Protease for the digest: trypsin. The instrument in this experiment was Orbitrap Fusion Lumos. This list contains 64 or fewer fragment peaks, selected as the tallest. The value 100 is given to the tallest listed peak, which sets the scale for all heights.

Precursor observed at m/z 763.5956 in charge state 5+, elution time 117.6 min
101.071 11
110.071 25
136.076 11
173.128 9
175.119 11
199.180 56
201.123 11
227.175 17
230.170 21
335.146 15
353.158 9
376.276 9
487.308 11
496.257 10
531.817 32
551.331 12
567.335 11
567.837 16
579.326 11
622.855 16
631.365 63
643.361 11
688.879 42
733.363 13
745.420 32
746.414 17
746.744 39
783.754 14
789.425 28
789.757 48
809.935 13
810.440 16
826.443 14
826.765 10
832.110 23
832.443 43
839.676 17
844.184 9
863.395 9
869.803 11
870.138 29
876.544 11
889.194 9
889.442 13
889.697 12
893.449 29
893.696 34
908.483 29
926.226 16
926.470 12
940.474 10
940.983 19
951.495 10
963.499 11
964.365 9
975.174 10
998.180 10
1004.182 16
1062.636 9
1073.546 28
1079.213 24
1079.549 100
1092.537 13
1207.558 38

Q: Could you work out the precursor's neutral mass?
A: Neutral mass = 5 × (m/z − 1.00728) = 3812.942 Da.

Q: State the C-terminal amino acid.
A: R = arginine.

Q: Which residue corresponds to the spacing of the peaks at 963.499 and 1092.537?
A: Gap of 129.038 observed, consistent with residue mass 129.043 for glutamate (E).

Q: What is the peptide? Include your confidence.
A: LIQSHPESAEDLQEK[+229.1629]C[+57.0215]TELDQAWSSLGK[+229.1629]R
Assignment confidence: 0.99
Alternatives: none

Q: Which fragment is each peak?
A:
m/z 631.365: y9++
m/z 199.180: a2
m/z 789.757: y16+++ 13C
m/z 832.443: y17+++ 13C
m/z 688.879: y10++
m/z 746.744: y15+++ 13C
m/z 1207.558: b11
m/z 745.420: y11++
m/z 531.817: y7++
m/z 870.138: y18+++ 13C
m/z 789.425: y16+++
m/z 110.071: imm. H
m/z 1079.213: y24+++
m/z 832.110: y17+++
m/z 230.170: intact tag
m/z 940.983: y14++ 13C
m/z 746.414: y15+++
m/z 227.175: b2
m/z 567.837: y8++ 13C
m/z 622.855: y9-NH3++
m/z 810.440: y12++ 13C
m/z 335.146: internal QSH-H2O
m/z 809.935: y12++
m/z 1092.537: b10
m/z 551.331: a5
m/z 487.308: internal EK[+229.1629]
m/z 567.335: y8++
m/z 101.071: imm. Q
m/z 579.326: b5
m/z 175.119: y1
m/z 869.803: y18+++
m/z 876.544: y6
m/z 201.123: internal SL
m/z 963.499: b9
m/z 940.474: y14++
m/z 353.158: internal QSH
m/z 173.128: internal SL-CO
m/z 1062.636: y7